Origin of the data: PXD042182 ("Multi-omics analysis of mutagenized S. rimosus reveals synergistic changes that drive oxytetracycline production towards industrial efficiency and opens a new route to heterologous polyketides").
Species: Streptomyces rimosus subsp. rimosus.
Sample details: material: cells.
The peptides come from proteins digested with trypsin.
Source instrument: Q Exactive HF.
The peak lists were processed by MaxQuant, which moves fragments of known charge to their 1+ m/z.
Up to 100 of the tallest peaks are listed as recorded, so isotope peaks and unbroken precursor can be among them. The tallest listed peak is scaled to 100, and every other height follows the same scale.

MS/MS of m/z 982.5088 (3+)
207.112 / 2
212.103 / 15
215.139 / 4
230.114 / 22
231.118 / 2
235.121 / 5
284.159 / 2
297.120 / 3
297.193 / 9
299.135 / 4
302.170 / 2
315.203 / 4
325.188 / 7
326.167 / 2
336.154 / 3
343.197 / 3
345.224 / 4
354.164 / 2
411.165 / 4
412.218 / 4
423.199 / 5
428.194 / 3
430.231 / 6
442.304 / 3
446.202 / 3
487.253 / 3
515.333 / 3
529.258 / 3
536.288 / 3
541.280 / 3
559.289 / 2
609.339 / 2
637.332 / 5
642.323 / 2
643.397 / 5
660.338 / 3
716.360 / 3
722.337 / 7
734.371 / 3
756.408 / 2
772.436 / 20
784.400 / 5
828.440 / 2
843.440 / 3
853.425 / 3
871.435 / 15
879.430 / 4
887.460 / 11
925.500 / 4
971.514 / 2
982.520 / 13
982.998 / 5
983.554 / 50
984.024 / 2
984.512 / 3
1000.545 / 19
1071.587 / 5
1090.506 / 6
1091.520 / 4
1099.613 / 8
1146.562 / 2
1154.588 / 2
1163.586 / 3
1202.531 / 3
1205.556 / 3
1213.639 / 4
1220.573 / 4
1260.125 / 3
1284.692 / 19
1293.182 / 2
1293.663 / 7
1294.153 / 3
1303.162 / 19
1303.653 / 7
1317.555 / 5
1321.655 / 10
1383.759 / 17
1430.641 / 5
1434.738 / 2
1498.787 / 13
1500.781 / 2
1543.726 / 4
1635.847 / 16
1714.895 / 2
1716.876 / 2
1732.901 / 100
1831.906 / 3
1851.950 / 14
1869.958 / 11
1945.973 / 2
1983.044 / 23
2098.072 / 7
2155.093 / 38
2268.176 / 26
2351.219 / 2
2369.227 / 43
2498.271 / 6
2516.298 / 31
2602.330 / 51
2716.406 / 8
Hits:
* GATISFTLGDIHPHDVGQVLDEQGIAVR (very high)
Modified residues: none
Theoretical neutral mass: 2944.5043 Da
Error: +0.1 ppm
Matched intensity: 62%
Bond coverage: 20 of 27
Protein: cysteine desulfurase (csd, A0ABY3Z8R4)
Location: 344-371
Neutral mass: 2944.505 Da
Order not fixed by the main ion series: G1-T3, G17-Q18, E22-Q23, G24-I25, A26-R28
Ions assigned: 212.103 b3-H2O; 215.139 internal-TI; 230.114 b3; 231.118 b3 iso1; 235.121 internal-HP; 284.159 internal-TIS-H2O; 302.170 internal-TIS; 315.203 a4; 325.188 b4-H2O; 336.154 internal-SFT; 343.197 b4; 345.224 y3; 412.218 b5-H2O; 423.199 internal-GDIH; 430.231 b5; 515.333 y5; 559.289 b6-H2O; 660.338 b7-H2O; 772.436 y7; 887.460 y8; 1000.545 y9; 1099.613 y10; 1284.692 y12; 1293.663 y24-NH3 2+; 1294.153 y24-NH3 2+ iso1; 1383.759 y13; 1498.787 y14; 1635.847 y15; 1714.895 y16-H2O; 1732.901 y16; 1851.950 y17-H2O; 1869.958 y17; 1945.973 b19; 1983.044 y18; 2098.072 y19; 2155.093 y20; 2268.176 y21; 2351.219 y22-H2O; 2369.227 y22; 2498.271 y23-H2O; 2516.298 y23; 2716.406 y25